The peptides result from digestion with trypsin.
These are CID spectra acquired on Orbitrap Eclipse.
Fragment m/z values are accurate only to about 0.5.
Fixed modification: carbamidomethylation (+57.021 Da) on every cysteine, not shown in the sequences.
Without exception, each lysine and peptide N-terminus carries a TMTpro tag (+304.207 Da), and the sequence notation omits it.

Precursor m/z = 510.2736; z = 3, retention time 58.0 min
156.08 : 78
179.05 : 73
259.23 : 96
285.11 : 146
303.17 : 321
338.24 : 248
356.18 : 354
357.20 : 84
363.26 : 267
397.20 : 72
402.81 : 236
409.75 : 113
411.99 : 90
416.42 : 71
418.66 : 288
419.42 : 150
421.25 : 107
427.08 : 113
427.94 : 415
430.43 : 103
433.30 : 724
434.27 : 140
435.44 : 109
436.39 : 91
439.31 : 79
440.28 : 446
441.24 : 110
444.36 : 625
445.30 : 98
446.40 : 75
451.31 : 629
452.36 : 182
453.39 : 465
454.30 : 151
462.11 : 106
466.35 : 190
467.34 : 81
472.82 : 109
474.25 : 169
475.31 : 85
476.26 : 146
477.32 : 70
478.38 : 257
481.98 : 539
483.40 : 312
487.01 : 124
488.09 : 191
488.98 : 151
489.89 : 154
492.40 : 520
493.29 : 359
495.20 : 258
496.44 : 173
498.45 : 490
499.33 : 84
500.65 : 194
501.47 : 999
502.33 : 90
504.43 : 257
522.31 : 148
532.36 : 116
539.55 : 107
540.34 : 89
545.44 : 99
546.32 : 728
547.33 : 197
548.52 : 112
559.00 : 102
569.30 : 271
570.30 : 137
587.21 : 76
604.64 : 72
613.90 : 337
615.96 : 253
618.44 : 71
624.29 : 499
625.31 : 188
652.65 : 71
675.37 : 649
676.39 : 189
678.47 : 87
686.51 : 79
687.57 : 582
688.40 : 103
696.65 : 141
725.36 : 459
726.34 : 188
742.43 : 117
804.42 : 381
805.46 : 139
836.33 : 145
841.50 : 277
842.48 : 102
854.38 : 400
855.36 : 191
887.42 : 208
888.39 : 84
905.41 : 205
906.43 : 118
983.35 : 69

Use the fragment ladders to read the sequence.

A neutral mass of 1527.799 Da follows from the precursor at m/z 510.2736 with charge 3+.

y series, read from the C-terminus, starting from water plus a proton (19.018):
y1 156.08: +137.06 = H
y2 303.17: +147.09 = F
y3 440.28: +137.11 = H
y5 624.29: +184.01 = tentatively A + L/I, or P + S, order unknown
y6 725.36: +101.07 = T
y7 854.38: +129.02 = E
y8 983.35: +128.97 = E
Last y ion to MH+: 545.46 = tentatively L/I + Q, after taking off the terminal +304.21, order unknown

Beginning at a proton (1.007), read the b ions from the N-terminus:
b1 433.30: +432.29 = Q with the terminal +304.21
b2 546.32: +113.02 = L/I
b3 675.37: +129.05 = E
b4 804.42: +129.05 = E
b5 905.41: +100.99 = T

Putting the steps together: QLEET<184.01>HFH. This is not a full sequence. L is written for L/I.

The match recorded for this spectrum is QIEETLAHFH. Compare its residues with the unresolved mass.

LA weighs 184.121, for the gap of 184.01.
Its calculated mass is 1527.801 Da, and the precursor gives 1527.799.

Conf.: high
Ion assignments: [(546.32, "b2"), (433.30, "b1"), (675.37, "b3"), (444.36, "b5-H2O^2+"), (687.57, "b9^2+"), (492.40, "y8^2+"), (624.29, "y5"), (453.39, "b5^2+"), (725.36, "y6"), (440.28, "y3"), (427.94, "y7^2+"), (854.38, "y7"), (804.42, "b4"), (613.90, "b8^2+"), (303.17, "y2"), (363.26, "y6^2+"), (504.43, "precursor-H2O^3+"), (887.42, "b5-H2O"), (905.41, "b5"), (547.33, "b2 iso1"), (855.36, "y7 iso1"), (676.39, "b3 iso1"), (726.34, "y6 iso1"), (625.31, "y5 iso1"), (285.11, "y2-H2O"), (434.27, "b1 iso1"), (805.46, "b4 iso1"), (906.43, "b5 iso1"), (441.24, "y3 iso1"), (545.44, "b7^2+"), (888.39, "b5-H2O iso1"), (156.08, "y1"), (983.35, "y8")]